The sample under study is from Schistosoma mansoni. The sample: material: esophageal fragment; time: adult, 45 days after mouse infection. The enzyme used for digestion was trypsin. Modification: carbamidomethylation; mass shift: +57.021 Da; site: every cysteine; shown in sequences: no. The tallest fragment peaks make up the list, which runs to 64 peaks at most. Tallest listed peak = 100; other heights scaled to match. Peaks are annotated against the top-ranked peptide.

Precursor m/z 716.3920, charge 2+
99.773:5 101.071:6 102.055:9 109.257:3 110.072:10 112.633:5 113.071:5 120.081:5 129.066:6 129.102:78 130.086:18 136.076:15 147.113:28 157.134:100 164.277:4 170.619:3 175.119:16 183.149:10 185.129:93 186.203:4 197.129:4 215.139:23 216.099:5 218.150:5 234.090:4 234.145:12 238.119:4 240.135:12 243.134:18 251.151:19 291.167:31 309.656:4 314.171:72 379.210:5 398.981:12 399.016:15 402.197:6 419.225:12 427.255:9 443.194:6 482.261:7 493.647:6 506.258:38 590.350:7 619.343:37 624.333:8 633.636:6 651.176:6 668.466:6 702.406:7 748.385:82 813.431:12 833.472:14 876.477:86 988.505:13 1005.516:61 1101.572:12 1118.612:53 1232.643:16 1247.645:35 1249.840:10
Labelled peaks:
Q immonium 101.071
E immonium 102.055
y1-H2O 129.102
y1-NH3 130.086
y1 147.113
a2 157.134
b2 185.129
internal LE-CO 215.139
internal SQ 216.099
y2 234.145
internal LE 243.134
y3 291.167
b3 314.171
y4-NH3 402.197
y4 419.225
b4 427.255
y5 506.258
y6 619.343
y11++ 624.333
y7 748.385
b7 813.431
y8 876.477
y9-NH3 988.505
y9 1005.516
y10-NH3 1101.572
y10 1118.612
y11 1247.645
Candidate: ALELEKEISQGSK
Assignment confidence: very high
PTMs: none | Elemental formula: C61H106N16O23 | Monoisotopic mass: 1430.7617 Da | Mass error: +5.4 ppm | Matched intensity: 78% | Bonds covered: 11 of 12 | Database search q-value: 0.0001 | Precursor neutral mass: 1430.769 Da